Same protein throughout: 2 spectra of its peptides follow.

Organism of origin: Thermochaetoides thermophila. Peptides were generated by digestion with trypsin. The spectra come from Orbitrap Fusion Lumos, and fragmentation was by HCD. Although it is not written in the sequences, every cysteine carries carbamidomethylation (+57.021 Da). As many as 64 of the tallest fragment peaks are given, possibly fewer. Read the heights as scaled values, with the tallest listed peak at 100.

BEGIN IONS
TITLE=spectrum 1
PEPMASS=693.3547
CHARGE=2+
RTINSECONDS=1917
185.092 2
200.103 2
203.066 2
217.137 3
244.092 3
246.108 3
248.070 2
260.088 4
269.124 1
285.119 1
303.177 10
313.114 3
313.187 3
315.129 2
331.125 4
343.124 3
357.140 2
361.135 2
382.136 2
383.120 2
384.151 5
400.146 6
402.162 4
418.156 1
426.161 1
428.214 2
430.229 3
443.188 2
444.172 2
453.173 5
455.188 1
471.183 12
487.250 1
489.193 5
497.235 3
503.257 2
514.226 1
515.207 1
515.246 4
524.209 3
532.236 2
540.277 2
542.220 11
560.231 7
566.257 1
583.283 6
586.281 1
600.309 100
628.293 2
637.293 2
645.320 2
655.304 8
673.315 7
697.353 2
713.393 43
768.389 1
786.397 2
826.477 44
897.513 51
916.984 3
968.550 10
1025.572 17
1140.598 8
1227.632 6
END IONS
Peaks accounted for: y2 (303.177); y4 (503.257); y5 (600.309); y6 (713.393); y7 (826.477); y8 (897.513); y9 (968.550); y10 (1025.572); y11 (1140.598); y12 (1227.632); b3 (246.108); b4 (361.135); b5 (418.156); b6 (489.193); b7 (560.231); b8 (673.315); b9 (786.397); y5-17 (583.283); b4-18 (343.124); b5-18 (400.146); b6-18 (471.183); b7-18 (542.220); b8-18 (655.304); b9-18 (768.389); a7 (532.236); a8 (645.320); int. GAA (200.103); int. SD (203.066); int. DGA (244.092); int. SDG (260.088); int. GAAL (313.187); int. DGAA (315.129); int. ASDG (331.125)
Proposed sequence: SASDGAALIPAEQR (prob. 99%)

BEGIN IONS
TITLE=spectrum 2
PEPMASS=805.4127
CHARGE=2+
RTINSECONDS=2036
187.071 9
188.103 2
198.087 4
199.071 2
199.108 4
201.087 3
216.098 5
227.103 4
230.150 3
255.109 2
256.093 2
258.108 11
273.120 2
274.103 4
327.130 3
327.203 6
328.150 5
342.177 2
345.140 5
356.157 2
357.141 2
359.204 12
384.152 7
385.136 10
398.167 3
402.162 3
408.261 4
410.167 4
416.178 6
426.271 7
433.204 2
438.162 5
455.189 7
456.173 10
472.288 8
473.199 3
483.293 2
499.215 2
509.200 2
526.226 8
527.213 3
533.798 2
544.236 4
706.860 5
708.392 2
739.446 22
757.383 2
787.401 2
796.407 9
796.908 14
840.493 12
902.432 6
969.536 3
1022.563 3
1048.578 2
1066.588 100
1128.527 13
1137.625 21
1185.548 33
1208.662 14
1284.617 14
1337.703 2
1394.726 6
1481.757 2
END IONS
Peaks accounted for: y3 (359.204); y4 (472.288); y7 (739.446); y8 (840.493); y9 (969.536); y10 (1066.588); y10^2+ (533.798); y11 (1137.625); y12 (1208.662); y13 (1337.703); y14 (1394.726); y15 (1481.757); b2 (216.098); b3 (273.120); b4 (402.162); b5 (473.199); b6 (544.236); y3-17 (342.177); y10-18 (1048.578); b2-18 (198.087); b2-17 (199.071); b3-18 (255.109); b3-17 (256.093); b4-18 (384.152); b4-17 (385.136); b5-18 (455.189); b5-17 (456.173); b6-18 (526.226); b6-17 (527.213); a2 (188.103); precursor-18^2+ (796.407); int. GE (187.071); int. TP (199.108); int. EA (201.087); int. PE (227.103); int. GEA (258.108); int. SGE (274.103); int. PET (328.150); int. SGEA (345.140); precursor-18^2+ 13C (796.908)
Proposed sequence: QSGEAAPETPGILPSR (prob. 99%)

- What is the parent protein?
  DUF4484 domain-containing protein (CTHT_0070200, G0SHJ1, Chaetomium thermophilum).

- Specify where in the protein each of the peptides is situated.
  SASDGAALIPAEQR (195-208), QSGEAAPETPGILPSR (397-412).

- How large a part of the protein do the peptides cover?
  The covered part amounts to 30 of 651 residues (5%).